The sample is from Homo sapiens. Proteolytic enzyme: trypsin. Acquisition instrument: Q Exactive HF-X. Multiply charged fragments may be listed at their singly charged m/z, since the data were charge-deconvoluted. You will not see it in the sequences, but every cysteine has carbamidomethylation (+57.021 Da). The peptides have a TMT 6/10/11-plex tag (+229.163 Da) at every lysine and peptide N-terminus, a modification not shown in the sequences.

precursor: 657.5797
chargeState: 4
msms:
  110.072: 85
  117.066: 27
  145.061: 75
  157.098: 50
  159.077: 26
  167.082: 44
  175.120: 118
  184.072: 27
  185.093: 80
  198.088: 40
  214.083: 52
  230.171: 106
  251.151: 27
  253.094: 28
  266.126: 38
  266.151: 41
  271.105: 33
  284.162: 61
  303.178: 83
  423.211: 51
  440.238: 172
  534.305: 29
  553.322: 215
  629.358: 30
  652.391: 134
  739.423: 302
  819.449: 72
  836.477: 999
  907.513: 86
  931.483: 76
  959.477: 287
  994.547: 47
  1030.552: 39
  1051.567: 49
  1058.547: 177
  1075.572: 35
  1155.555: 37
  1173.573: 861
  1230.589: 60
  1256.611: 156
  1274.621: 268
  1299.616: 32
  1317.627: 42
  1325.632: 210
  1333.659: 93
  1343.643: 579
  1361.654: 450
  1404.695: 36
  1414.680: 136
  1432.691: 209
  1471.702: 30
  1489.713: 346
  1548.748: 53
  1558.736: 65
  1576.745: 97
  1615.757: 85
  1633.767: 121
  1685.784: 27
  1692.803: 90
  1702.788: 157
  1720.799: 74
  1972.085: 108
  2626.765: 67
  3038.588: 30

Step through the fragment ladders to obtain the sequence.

The precursor is at m/z 657.5797, its charge is 4+, and its neutral mass is 2626.290 Da.

y ladder as read from the C-terminus, with water plus a proton (19.018) as the base:
y1 175.120: +156.102 = R
y2 303.178: +128.058 = Q
y3 440.238: +137.060 = H
y4 553.322: +113.084 = L/I
y5 652.391: +99.069 = V
y6 739.423: +87.032 = S
y7 836.477: +97.054 = P
y8 907.513: +71.036 = A
y9 994.547: +87.034 = S
y10 1051.567: +57.020 = G
Beyond the last y ion, up to the whole peptide (MH+): 1575.73 = an unresolved gap

b-ion series, N-terminus onward, starting at 1.007 (a proton):
b(n) 629.358: +628.351 = an unresolved gap
b(n) 959.477: +330.119 = an unresolved gap
b(n) 1058.547: +99.070 = V
b(n) 1173.573: +115.026 = D
b(n) 1274.621: +101.048 = T
b(n) 1361.654: +87.033 = S
b(n) 1432.691: +71.037 = A
b(n) 1489.713: +57.022 = G
b(n) 1576.745: +87.032 = S
b(n) 1633.767: +57.022 = G
b(n) 1720.799: +87.032 = S

Sequence with mass gaps: [628.351 Da][330.119 Da]VDTSAGSGSAPSVLHQR. Each L may be isoleucine.

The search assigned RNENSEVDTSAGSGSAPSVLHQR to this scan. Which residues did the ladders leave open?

628.351 Da is [TMT6plex]-RNE, whose residues add up to 628.350.
330.119 Da is NSE, whose residues add up to 330.118.
Peptide mass: 2626.290 Da (calculated).

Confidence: high, 99%
Peak labels:
110.072,imm(H)
117.066,internal GS-CO
145.061,internal GS
157.098,internal PS-CO
159.077,internal SA
167.082,internal PS-H2O
175.120,y1
185.093,internal PS
230.171,tag ion
251.151,internal LH
266.126,internal HQ
266.151,internal PSV-H2O
284.162,internal PSV
303.178,y2
423.211,y3-NH3
440.238,y3
534.305,internal PSVLH
553.322,y4
629.358,b3
652.391,y5
739.423,y6
819.449,y7-NH3
836.477,y7
907.513,y8
931.483,a6
959.477,b6
994.547,y9
1030.552,a7
1051.567,y10
1058.547,b7
1155.555,b8-H2O
1173.573,b8
1256.611,b9-H2O
1274.621,b9
1333.659,a10
1343.643,b10-H2O
1361.654,b10
1404.695,a11
1414.680,b11-H2O
1432.691,b11
1471.702,b12-H2O
1489.713,b12
1548.748,a13
1558.736,b13-H2O
1576.745,b13
1615.757,b14-H2O
1633.767,b14
1692.803,a15
1702.788,b15-H2O
1720.799,b15